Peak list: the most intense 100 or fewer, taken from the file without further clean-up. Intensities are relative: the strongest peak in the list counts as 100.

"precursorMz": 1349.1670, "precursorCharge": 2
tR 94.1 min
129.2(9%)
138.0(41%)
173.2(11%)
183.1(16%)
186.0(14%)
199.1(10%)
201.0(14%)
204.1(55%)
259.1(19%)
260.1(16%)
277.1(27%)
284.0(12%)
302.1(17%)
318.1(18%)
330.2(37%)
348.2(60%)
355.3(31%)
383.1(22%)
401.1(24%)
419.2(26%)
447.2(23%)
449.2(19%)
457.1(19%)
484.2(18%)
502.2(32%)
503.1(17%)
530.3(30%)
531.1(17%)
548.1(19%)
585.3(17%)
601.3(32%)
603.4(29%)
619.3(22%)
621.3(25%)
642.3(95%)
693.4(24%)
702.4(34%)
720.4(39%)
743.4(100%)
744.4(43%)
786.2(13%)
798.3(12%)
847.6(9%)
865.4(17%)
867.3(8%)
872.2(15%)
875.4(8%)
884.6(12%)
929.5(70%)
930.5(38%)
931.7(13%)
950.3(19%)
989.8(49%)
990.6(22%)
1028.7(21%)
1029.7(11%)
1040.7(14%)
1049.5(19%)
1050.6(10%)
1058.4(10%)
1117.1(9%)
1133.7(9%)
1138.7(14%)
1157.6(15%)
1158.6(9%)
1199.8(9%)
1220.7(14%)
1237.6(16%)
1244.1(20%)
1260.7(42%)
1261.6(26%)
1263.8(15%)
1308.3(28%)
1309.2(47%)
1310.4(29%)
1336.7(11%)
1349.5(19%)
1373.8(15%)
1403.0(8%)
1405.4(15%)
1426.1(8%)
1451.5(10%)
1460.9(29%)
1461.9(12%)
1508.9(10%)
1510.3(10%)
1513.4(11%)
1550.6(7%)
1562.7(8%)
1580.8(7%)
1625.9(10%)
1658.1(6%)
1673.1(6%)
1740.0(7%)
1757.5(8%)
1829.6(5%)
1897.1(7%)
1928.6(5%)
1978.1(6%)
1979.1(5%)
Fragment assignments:
642.3  y6
743.4  y7
929.5  y9
1028.7  y10
1157.6  y11
1260.7  y12
1373.8  y13
1460.9  y14
1978.1  y18
989.8  y18^2
277.1  b2
348.2  b3
447.2  b4
619.3  b6
720.4  b7
1237.6  b11
129.2  y1-H2O
259.1  b2-H2O
330.2  b3-H2O
530.3  b5-H2O
601.3  b6-H2O
702.4  b7-H2O
419.2  a4
744.4  y7 13C
930.5  y9 13C
1029.7  y10 13C
1158.6  y11 13C
1261.6  y12 13C
1461.9  y14 13C
1979.1  y18 13C
Proposed sequence: EFAVTATPEQYSLCEVSVTPEGVIK
Reliability: secure
Alternatives: none in contention
Modified residues: none
Formula: C120H189N27O41S
Calculated mass: 2696.3255 Da
Share of listed intensity explained: 46%
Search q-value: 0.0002
Protein: Rap guanine nucleotide exchange factor 2 (Rapgef2, Q8CHG7)
Location: 640-664
Taxon: Mus musculus

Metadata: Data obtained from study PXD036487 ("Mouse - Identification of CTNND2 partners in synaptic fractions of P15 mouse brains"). The analysed material came from Mus musculus. For digestion, trypsin was used. Tandem mass spectra were obtained on Orbitrap Fusion by means of HCD fragmentation. Fragment tolerance: 0.5 m/z.